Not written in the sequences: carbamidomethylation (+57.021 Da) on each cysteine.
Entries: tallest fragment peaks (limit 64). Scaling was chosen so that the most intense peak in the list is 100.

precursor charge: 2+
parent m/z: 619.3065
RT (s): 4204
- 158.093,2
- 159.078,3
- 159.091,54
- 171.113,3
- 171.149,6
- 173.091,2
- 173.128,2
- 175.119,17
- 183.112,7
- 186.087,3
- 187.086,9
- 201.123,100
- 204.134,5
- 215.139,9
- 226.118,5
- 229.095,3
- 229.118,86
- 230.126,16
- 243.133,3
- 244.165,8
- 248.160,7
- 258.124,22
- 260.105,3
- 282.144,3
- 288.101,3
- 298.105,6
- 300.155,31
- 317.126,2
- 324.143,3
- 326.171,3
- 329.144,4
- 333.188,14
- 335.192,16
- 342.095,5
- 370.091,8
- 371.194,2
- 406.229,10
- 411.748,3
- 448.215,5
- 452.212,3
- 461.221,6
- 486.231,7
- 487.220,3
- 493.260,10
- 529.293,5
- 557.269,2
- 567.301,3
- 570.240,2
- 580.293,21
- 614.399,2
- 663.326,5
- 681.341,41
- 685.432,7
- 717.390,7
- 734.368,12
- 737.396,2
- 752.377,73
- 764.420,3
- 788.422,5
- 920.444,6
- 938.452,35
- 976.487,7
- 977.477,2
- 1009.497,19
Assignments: 248.160 y2, 335.192 y3, 406.229 y4, 493.260 y5, 580.293 y6, 681.341 y7, 752.377 y8, 938.452 y9, 1009.497 y10, 229.118 b2, 300.155 b3, 486.231 b4, 557.269 b5, 663.326 y7-H2O, 734.368 y8-H2O, 920.444 y9-H2O, 461.221 y9-NH3(2+), 282.144 b3-H2O, 201.123 a2, 159.078 int SA, 173.091 int AT, 258.124 int AW, 159.091 immonium W
Assignment: DLAWATSSASTK
Assignment confidence: 99%
Monoisotopic mass: 1236.5986 Da | Error: -0.1 ppm | Share of listed intensity explained: 73% | Taxon: Ruegeria pomeroyi | Observed mass: 1236.598 Da | Order not shown by the fragments: D1-L2, T11-K12

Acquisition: Species listed for the study: Alteromonas macleodii and Ruegeria pomeroyi DSS-3. Recorded for this sample: strain: DSS-3; material: cells; medium: acetate. Proteins were digested with trypsin. Data were collected on Orbitrap Fusion.